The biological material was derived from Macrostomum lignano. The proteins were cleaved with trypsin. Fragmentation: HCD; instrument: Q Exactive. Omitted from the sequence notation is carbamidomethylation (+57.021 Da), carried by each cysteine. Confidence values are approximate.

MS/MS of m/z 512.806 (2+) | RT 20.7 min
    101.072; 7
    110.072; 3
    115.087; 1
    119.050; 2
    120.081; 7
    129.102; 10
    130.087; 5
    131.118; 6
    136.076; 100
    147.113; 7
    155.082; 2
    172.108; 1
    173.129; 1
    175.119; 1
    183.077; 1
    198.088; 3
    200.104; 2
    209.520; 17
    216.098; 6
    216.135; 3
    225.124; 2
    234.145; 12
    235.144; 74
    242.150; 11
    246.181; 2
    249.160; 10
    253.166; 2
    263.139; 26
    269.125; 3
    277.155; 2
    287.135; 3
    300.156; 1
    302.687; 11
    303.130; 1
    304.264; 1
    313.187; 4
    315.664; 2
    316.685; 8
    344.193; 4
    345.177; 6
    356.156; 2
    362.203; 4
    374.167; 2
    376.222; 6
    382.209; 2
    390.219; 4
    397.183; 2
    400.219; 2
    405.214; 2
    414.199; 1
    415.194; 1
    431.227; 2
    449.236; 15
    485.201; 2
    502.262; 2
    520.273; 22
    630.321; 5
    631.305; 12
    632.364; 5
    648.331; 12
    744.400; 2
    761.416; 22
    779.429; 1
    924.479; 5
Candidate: LRQPHFVK
Posterior probability: 85%
Mods: none
Observed mass: 1023.597 Da
Fragment ions: 101.072 = imm. Q; 110.072 = imm. H; 120.081 = imm. F; 129.102 = y1-H2O; 130.087 = y1-NH3; 147.113 = y1; 246.181 = y2; 253.166 = b2-NH3; 316.685 = b5(2+); 376.222 = y3-NH3; 390.219 = b6(2+); 632.364 = b5; 761.416 = b6-H2O; 779.429 = b6
Likely also present: VYLQASQSK (2+, m/z 512.28): 234.145 = y2; 263.139 = b2; 362.203 = y3; 449.236 = y4; 520.273 = y5; 648.331 = y6; 924.479 = y8